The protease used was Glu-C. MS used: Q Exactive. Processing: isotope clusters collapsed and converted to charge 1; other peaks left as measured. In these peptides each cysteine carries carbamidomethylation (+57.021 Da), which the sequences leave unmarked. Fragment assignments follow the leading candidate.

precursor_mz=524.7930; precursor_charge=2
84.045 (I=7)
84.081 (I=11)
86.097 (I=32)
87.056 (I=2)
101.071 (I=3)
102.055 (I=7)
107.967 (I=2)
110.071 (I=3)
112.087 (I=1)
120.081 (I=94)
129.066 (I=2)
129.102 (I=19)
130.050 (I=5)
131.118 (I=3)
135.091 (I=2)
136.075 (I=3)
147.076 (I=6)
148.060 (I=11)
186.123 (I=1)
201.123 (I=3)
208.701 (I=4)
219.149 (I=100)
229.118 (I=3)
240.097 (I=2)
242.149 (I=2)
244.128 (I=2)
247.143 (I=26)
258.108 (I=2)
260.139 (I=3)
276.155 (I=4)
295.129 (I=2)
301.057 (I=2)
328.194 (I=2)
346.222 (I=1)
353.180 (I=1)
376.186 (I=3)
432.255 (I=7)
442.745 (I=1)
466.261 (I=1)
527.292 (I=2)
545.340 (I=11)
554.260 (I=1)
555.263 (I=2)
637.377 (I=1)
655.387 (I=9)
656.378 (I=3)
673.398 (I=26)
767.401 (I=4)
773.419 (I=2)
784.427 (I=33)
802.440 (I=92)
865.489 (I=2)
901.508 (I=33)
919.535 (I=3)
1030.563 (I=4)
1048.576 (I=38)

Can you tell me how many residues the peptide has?
It has 8 residues.

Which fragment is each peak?
y1 (148.06); y2 (276.16); y3 (432.26); y4 (545.34); y5 (673.40); y6 (802.44); b2 (247.14); b3 (376.19); y1-H2O (130.05); y5-H2O (655.39); y5-H2O++ (328.19); y6-H2O (784.43); a2 (219.15); parent (1048.58); internal VE-CO (201.12); internal VE (229.12); internal EQ-H2O (240.10); internal QL (242.15); internal EQ (258.11); internal EQLR (527.29); imm E-H2O (84.05); imm K-NH3 (84.08); imm L/I (86.10); imm Q (101.07); imm E (102.06); imm R-NH3 (112.09); imm F (120.08)

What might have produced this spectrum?
FVEQLRKE
Chance of being right: 99%

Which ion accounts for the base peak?
m/z 219.149 is assigned as a2, that is, the first 2 residues (FV), charge 1+, minus CO.

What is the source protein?
Fatty acid synthase (FASN, P49327), residues 661 to 668.